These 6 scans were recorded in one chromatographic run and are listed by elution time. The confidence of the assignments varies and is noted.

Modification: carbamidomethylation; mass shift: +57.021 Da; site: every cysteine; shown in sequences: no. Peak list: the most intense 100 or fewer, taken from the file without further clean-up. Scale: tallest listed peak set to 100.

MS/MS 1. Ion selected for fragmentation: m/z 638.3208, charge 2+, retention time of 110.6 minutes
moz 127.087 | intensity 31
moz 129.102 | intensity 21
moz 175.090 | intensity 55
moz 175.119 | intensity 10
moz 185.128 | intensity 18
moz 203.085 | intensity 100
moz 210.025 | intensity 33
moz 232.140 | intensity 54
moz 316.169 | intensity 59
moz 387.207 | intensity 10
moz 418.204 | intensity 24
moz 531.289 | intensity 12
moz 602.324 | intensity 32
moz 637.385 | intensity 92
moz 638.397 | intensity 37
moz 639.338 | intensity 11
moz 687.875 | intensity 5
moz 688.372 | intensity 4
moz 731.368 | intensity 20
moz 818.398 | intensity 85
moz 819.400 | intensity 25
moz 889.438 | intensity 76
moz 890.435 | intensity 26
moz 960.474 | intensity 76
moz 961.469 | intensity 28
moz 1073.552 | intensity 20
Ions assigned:
- b2, 203.085
- y8, 818.398
- y9, 889.438
- y10, 960.474
- b3, 316.169
- a2, 175.090
- y2, 232.140
- y6, 602.324
- y10 13C, 961.469
- y9 13C, 890.435
- y8 13C, 819.400
- y4, 418.204
- y11, 1073.552
- y7, 731.368
- internal-LA, 185.128
- y5, 531.289
- b4, 387.207
- y1, 175.119
Call: AMLAASEAIAN(+0.98)GR - very high

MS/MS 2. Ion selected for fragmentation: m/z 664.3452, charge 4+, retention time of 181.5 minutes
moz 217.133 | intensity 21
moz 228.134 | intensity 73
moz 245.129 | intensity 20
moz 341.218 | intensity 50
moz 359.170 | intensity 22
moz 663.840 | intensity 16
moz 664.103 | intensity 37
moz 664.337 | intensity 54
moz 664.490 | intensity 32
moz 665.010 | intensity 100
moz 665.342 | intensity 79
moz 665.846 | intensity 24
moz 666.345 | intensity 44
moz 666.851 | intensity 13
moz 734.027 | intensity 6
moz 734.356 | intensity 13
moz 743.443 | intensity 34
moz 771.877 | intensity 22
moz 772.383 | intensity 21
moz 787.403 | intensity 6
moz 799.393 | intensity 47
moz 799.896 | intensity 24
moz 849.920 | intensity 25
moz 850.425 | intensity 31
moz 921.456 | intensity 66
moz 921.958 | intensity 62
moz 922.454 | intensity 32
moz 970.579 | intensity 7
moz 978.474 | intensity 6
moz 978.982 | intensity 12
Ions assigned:
- b2, 228.134
- y16^2+, 921.456
- y16^2+ 13C, 921.958
- b3, 341.218
- y14^2+, 799.393
- y16^2+ 13C2, 922.454
- y14^2+ 13C, 799.896
- internal-PFN, 359.170
- internal-PF-CO, 217.133
- internal-PF, 245.129
- y19^3+ 13C, 734.356
- y17^2+ 13C, 978.982
- y17^2+, 978.474
- y19^3+, 734.027
Call: INLIPFNPFPHSGYERPSNNAIR isolated at M+1 - high

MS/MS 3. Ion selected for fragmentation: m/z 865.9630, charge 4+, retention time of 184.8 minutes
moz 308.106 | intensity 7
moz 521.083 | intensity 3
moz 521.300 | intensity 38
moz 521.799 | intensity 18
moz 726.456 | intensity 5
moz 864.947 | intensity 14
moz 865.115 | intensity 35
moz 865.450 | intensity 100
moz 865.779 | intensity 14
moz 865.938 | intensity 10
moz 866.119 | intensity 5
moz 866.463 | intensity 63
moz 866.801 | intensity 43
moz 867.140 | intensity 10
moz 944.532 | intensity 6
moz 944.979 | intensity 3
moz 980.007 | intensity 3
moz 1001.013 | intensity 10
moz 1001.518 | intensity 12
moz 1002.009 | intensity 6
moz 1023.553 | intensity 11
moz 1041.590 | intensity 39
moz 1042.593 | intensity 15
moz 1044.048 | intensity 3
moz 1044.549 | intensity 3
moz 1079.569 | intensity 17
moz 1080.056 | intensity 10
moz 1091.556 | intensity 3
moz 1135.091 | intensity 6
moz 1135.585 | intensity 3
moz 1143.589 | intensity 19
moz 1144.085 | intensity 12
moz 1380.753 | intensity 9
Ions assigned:
- y10, 1041.590
- y10^2+, 521.300
- y10^2+ 13C, 521.799
- y10 13C, 1042.593
- b17^2+ 13C, 1001.518
- b17^2+, 1001.013
- y9, 944.532
- b19-NH3^2+, 1091.556
Call: TNKIIQQLEAEQM(+15.99)SKEIPTFAPGDTVVVQVK isolated at M+3 - very low; else TNKIIQQIEAEQM(+15.99)SKEIPTFAPGDTVVVQVK isolated at M+3 - very low
I/L variants: identical fragment masses.

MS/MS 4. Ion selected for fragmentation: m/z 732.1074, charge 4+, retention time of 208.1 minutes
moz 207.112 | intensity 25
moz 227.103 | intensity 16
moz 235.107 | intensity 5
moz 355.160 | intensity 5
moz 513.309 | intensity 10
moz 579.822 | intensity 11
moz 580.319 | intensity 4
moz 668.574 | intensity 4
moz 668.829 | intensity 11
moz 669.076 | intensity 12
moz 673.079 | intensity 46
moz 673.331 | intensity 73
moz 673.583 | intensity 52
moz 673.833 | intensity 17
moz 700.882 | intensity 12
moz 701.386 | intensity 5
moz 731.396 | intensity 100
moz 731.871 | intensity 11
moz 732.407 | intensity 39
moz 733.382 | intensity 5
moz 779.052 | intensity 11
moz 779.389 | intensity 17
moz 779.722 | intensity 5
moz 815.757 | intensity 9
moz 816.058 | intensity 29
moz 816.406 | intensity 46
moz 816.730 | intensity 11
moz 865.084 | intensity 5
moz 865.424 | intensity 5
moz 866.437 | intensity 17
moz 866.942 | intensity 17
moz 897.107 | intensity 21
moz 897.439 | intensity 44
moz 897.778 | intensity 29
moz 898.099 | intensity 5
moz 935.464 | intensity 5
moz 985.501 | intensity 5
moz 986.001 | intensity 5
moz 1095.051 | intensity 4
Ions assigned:
- y23^4+ 13C, 673.331
- y23^4+ 13C2, 673.583
- y23^4+, 673.079
- y23^3+ 13C, 897.439
- y23^3+ 13C2, 897.778
- a2, 207.112
- y23^3+, 897.107
- y23^4+ 13C3, 673.833
- y15^2+ 13C, 866.942
- y15^2+, 866.437
- y20^3+ 13C, 779.389
- y12^2+, 700.882
- y20^3+, 779.052
- y10^2+, 579.822
- internal-PEQ, 355.160
- y20^3+ 13C2, 779.722
- y12^2+ 13C, 701.386
- b2, 235.107
- y17^2+ 13C, 986.001
- y17^2+, 985.501
- y10^2+ 13C, 580.319
Call: FSPEQFAFTHTDDLEPFRGVLGQER isolated at M+2 - high

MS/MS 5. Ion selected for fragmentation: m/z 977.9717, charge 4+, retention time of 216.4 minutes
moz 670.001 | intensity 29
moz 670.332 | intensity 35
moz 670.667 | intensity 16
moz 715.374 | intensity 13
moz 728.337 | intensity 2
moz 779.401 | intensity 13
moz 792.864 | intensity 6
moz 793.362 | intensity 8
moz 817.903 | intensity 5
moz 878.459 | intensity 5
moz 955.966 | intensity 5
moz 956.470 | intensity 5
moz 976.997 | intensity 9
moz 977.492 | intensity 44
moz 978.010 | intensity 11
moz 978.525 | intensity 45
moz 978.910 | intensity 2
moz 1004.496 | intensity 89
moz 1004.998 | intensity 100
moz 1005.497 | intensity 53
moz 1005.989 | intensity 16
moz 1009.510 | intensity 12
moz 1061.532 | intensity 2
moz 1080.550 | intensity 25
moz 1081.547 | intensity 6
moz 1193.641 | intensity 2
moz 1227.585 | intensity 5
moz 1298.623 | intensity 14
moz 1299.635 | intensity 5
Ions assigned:
- y16^2+ 13C, 1004.998
- y16^2+, 1004.496
- y16^2+ 13C2, 1005.497
- y16^3+ 13C, 670.332
- y16^3+, 670.001
- y16^3+ 13C2, 670.667
- y6, 715.374
- b13^2+ 13C, 793.362
- b13^2+, 792.864
- b10, 1227.585
- y15^2+, 955.966
- y15^2+ 13C, 956.470
- b12^2+, 728.337
Call: ILFHGWNCAQLDEMALPPCHLLYQFHPNVETR isolated at M+2 - low

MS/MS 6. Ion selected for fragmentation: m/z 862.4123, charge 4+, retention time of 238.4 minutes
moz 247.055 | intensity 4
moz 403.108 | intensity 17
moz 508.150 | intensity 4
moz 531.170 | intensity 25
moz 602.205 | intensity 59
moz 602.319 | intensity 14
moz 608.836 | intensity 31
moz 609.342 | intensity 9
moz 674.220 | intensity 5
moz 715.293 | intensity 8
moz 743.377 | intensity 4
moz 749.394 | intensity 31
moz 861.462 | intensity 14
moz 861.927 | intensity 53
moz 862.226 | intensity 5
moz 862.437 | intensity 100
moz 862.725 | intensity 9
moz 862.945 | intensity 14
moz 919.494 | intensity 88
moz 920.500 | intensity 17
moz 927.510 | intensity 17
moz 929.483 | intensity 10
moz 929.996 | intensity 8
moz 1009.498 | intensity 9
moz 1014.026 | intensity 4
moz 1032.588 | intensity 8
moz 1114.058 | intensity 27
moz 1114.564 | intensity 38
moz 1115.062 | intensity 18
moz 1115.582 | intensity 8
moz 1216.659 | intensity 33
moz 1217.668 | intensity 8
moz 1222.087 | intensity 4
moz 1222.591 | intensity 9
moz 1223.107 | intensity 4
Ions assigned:
- b5-NH3, 602.205
- y21^2+ 13C, 1114.564
- y12, 1216.659
- y12^2+, 608.836
- y21^2+, 1114.058
- b4-NH3, 531.170
- y21^2+ 13C2, 1115.062
- y9, 927.510
- b3-NH3, 403.108
- y29^3+, 1009.498
- y12^2+ 13C, 609.342
- y23^2+ 13C, 1222.591
- y12 13C, 1217.668
- b6-NH3, 715.293
- y11, 1115.582
- y23^2+, 1222.087
Call: CMQQALATVDTPIDYLNTHGTSTPVGDVAEIK isolated at M+1 - very low; else CMQQALATVDTPIDYLN(+0.98)THGTSTPVGDVAEIK - very low; else CMQQ(+0.98)ALATVDTPIDYLNTHGTSTPVGDVAEIK - very low; else CMQ(+0.98)QALATVDTPIDYLNTHGTSTPVGDVAEIK - very low
Either deamidation, or the instrument picked a heavier isotope.

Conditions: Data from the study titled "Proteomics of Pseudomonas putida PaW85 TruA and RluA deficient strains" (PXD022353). Organism: Pseudomonas putida KT2440. Conditions of this sample: strain: PaW85 (KT2440 isogenic); material: whole cells; genotype: rluA deletion; medium: M9 glucose + casamino acids; time: mid-log phase. Proteolysis was carried out with trypsin. Instrument of acquisition: LTQ Orbitrap XL.